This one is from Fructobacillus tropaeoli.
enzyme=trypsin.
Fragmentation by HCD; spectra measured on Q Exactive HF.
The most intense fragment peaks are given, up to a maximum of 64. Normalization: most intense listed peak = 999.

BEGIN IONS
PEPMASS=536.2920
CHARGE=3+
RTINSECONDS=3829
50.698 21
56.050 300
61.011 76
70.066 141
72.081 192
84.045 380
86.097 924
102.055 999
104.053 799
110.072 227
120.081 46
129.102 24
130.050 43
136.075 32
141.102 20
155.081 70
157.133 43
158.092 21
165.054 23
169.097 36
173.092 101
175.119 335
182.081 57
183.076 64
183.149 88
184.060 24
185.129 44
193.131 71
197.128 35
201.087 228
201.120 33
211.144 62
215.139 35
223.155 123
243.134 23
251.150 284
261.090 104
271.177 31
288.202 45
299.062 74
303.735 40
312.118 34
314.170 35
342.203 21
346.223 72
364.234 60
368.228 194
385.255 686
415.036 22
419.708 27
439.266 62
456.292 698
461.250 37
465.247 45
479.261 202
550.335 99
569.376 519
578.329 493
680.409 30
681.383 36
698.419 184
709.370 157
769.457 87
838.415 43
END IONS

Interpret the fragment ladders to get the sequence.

Precursor (3+) at m/z 536.2920: neutral mass 1605.854 Da.

y-ion ladder, read starting at the C-terminus, from H2O plus a proton (19.018):
y1 175.119: +156.101 = R
y2 288.202: +113.083 = L/I
y3 385.255: +97.053 = P
y4 456.292: +71.037 = A
y5 569.376: +113.084 = L/I
y6 698.419: +129.043 = E
y7 769.457: +71.038 = A
Subtracting the last y ion from MH+: 837.40 = a gap, left open

b ions, from the N-terminus, starting at a proton (1.007):
b2 251.150: +250.143 = possibly H + L/I
b3 364.234: +113.084 = L/I
b4 479.261: +115.027 = D
b5 578.329: +99.068 = V
b6 709.370: +131.041 = M
b7 838.415: +129.045 = E

Combined: <250.143>LDVMEAELAPLR. These steps give only the mass of each gap. I and L are not distinguished.

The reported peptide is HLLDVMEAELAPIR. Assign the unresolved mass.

The gap of 250.143 is HL, calculated 250.143.
Whole peptide: calculated 1605.855 Da, measured 1605.854.

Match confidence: 0.99
Labelled peaks: {"y1": 175.119, "y2": 288.202, "y3": 385.255, "y3++": 193.131, "y4": 456.292, "y5": 569.376, "y6": 698.419, "y7": 769.457, "b2": 251.150, "b3": 364.234, "b4": 479.261, "b5": 578.329, "b6": 709.370, "b7": 838.415, "b7++": 419.708, "y1-NH3": 158.092, "y2-NH3": 271.177, "y3-NH3": 368.228, "y4-NH3": 439.266, "y6-H2O": 680.409, "b3-H2O": 346.223, "b4-H2O": 461.250, "a2": 223.155, "a5": 550.335, "int AP-CO": 141.102, "int LA-CO": 157.133, "int AP": 169.097, "int EA-CO": 173.092, "int EA-H2O": 183.076, "int PI-CO": 183.149, "int LA": 185.129, "int EA": 201.087, "int PI": 211.144, "int EL-CO": 215.139, "int EL": 243.134, "int ME": 261.090, "int AEL": 314.170, "int LLD": 342.203, "imm. P": 70.066, "imm. V": 72.081, "imm. E-H2O": 84.045, "imm. L/I": 86.097, "imm. E": 102.055, "imm. M": 104.053, "imm. H": 110.072}